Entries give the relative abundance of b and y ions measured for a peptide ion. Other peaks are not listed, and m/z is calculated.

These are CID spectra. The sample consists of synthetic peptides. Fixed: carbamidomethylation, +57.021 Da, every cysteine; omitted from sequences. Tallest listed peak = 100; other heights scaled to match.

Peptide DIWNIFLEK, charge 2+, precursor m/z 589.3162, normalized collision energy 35
229.118 = 19 = b2
276.155 = 4 = y2
389.239 = 12 = y3
415.198 = 8 = b3
475.261 = 47 = y7++
529.241 = 7 = b4
531.803 = 1 = y8++
536.308 = 33 = y4
642.325 = 21 = b5
649.392 = 10 = y5
763.435 = 26 = y6
789.393 = 9 = b6
902.477 = 5 = b7
949.514 = 100 = y7
1031.520 = 7 = b8

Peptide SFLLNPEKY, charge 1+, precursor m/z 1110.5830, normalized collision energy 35
310.176 = 3 = y2
348.192 = 11 = b3
439.219 = 4 = y3
461.276 = 6 = b4
536.271 = 100 = y4
575.319 = 11 = b5
650.314 = 23 = y5
672.372 = 10 = b6
763.398 = 9 = y6
801.414 = 7 = b7
876.483 = 5 = y7
929.509 = 8 = b8

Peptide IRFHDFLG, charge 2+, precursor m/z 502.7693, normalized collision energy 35
189.123 = 4 = y2
270.192 = 2 = b2
335.177 = 30 = b5++
408.711 = 100 = b6++
417.261 = 1 = b3
446.227 = 2 = y7++
451.219 = 37 = y4
465.253 = 93 = b7++
554.320 = 9 = b4
669.347 = 21 = b5
735.346 = 2 = y6
816.415 = 17 = b6

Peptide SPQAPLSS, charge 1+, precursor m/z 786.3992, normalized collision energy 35
313.151 = 5 = b3
384.188 = 66 = b4
403.219 = 100 = y4
474.256 = 18 = y5
481.241 = 7 = b5
594.325 = 59 = b6
602.314 = 10 = y6
681.357 = 78 = b7
699.367 = 8 = y7

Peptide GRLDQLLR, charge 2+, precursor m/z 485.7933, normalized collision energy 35
175.119 = 25 = y1
214.130 = 7 = b2
288.203 = 6 = y2
327.214 = 2 = b3
342.195 = 1 = b6++
379.232 = 1 = y6++
398.737 = 2 = b7++
401.287 = 8 = y3
442.241 = 100 = b4
457.283 = 5 = y7++
529.346 = 92 = y4
570.299 = 9 = b5
644.373 = 18 = y5
683.383 = 26 = b6
757.457 = 28 = y6
796.468 = 37 = b7

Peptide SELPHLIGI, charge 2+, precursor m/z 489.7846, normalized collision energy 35
189.123 = 48 = y2
217.082 = 71 = b2
302.207 = 7 = y3
330.166 = 32 = b3
381.747 = 44 = y7++
395.727 = 5 = b7++
415.292 = 5 = y4
424.237 = 13 = b8++
427.219 = 2 = b4
446.269 = 3 = y8++
552.350 = 7 = y5
564.278 = 4 = b5
649.403 = 100 = y6
677.362 = 8 = b6
762.487 = 95 = y7
790.446 = 67 = b7
847.467 = 16 = b8

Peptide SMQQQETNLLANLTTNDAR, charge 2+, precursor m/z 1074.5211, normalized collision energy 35
361.183 = 5 = y3
475.226 = 12 = y4
576.274 = 26 = y5
603.255 = 4 = b5
677.321 = 66 = y6
732.298 = 4 = b6
773.397 = 2 = y14++
790.405 = 35 = y7
833.346 = 6 = b7
901.456 = 7 = y16++
904.448 = 77 = y8
947.389 = 7 = b8
965.485 = 16 = y17++
975.485 = 100 = y9
1031.005 = 3 = y18++
1060.473 = 27 = b9
1088.569 = 48 = y10
1173.557 = 35 = b10
1201.654 = 14 = y11
1244.594 = 21 = b11
1315.696 = 13 = y12
1358.637 = 12 = b12
1416.744 = 13 = y13
1471.721 = 37 = b13
1545.787 = 14 = y14
1572.769 = 8 = b14
1673.845 = 11 = y15
1902.886 = 4 = b17
1973.923 = 2 = b18